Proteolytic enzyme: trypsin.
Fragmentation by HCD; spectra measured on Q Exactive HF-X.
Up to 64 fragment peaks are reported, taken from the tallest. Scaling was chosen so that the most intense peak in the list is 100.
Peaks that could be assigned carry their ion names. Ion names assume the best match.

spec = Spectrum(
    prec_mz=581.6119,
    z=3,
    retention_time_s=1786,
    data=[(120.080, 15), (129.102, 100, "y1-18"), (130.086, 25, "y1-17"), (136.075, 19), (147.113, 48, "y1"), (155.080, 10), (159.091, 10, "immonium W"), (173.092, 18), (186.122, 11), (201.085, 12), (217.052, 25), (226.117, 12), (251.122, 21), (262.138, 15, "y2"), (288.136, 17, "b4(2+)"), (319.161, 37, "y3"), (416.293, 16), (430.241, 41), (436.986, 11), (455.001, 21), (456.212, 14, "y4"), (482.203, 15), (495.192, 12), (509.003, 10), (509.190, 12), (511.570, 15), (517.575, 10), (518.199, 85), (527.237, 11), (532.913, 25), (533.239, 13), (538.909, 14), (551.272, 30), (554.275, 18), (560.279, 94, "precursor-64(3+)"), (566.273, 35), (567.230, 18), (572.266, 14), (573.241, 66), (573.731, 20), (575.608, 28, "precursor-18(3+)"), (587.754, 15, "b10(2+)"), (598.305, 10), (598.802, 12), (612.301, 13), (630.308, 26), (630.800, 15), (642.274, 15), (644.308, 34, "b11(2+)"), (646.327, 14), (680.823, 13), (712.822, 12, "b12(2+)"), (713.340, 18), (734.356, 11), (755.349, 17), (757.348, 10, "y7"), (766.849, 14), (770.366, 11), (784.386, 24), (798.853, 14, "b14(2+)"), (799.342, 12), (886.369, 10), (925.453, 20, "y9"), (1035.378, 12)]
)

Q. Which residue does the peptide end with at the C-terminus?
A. Residue: lysine (K).

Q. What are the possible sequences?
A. M(ox)RRDGWPAMGIHGDK
Reliability: secure